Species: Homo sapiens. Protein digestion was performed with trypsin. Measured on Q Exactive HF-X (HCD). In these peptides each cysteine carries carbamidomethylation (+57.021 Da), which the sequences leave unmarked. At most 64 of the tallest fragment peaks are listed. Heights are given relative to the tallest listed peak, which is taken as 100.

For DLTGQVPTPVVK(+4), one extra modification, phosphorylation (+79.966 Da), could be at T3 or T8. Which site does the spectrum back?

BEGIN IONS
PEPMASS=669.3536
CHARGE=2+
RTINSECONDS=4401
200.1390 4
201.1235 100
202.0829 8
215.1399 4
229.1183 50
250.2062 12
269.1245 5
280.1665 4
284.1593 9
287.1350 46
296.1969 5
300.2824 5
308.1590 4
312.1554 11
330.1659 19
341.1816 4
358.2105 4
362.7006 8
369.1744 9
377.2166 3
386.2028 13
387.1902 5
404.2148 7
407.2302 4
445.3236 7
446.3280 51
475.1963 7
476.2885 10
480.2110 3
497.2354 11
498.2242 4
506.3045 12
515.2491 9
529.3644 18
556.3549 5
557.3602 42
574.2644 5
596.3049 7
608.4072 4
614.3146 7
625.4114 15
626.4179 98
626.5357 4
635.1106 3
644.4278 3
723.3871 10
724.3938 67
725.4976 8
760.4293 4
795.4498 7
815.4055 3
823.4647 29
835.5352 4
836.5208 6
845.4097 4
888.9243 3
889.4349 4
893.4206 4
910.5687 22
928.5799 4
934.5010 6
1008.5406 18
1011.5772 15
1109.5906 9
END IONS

The evidence from b_3 at 330.1659, y_6 at 724.3938 and y_7 at 823.4647 fits T8 and not T3. The modification lies on T8, hence DLTGQVPT(ph)PVVK(+4).

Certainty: 99%
Interpreted peaks:
- 250.2062: y_2
- 446.3280: y_4
- 724.3938: y_6
- 362.7006: y_6(2+)
- 823.4647: y_7
- 1008.5406: y_9
- 1109.5906: y_10
- 229.1183: b_2
- 330.1659: b_3
- 387.1902: b_4
- 515.2491: b_5
- 614.3146: b_6
- 529.3644: y_5-H3PO4
- 626.4179: y_6-H3PO4
- 934.5010: y_8-NH3
- 910.5687: y_9-H3PO4
- 312.1554: b_3-H2O
- 369.1744: b_4-H2O
- 497.2354: b_5-H2O
- 498.2242: b_5-NH3
- 596.3049: b_6-H2O
- 201.1235: a_2
- 215.1399: int LT
- 269.1245: int TGQ-H2O
- 287.1350: int TGQ
- 296.1969: int PVV
- 386.2028: int TGQV
- 475.1963: int VPT(ph)P
- 574.2644: int PT(ph)PVV